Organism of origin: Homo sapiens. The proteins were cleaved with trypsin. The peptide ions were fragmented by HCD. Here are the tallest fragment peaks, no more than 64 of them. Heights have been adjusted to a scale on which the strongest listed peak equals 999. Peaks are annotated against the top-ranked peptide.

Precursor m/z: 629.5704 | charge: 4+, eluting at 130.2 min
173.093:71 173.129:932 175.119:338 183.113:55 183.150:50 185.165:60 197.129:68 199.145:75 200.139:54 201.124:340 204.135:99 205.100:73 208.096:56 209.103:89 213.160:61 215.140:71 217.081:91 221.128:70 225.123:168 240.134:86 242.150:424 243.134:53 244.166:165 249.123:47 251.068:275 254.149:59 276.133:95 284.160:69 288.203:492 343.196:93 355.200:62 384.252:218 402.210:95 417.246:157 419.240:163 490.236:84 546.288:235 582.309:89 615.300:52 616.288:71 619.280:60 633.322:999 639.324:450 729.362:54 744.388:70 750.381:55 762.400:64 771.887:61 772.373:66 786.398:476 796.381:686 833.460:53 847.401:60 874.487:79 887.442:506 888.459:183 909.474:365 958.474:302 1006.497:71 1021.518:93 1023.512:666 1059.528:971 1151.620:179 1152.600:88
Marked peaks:
y(1)+: 175.119
b(2)-NH3+: 225.123
b(2)+: 242.150
y(2)+: 288.203
b(3)+: 343.196
y(3)+: 417.246
internal TMKE: 490.236
y(4)+: 546.288
y(5)-NH3+: 616.288
y(5)+: 633.322
y(6)+: 796.381
y(7)+: 909.474
y(8)-NH3+: 1006.497
y(8)+: 1023.512
y(9)+: 1151.620
Call: LQTMKEELDFQKNIYSEELR picked at isotope +1 [highly likely, 90%]
Matched intensity: 40%
Bonds covered: 11 of 19
Protein match: Prelamin-A/C (LMNA, P02545)
Location: 197-216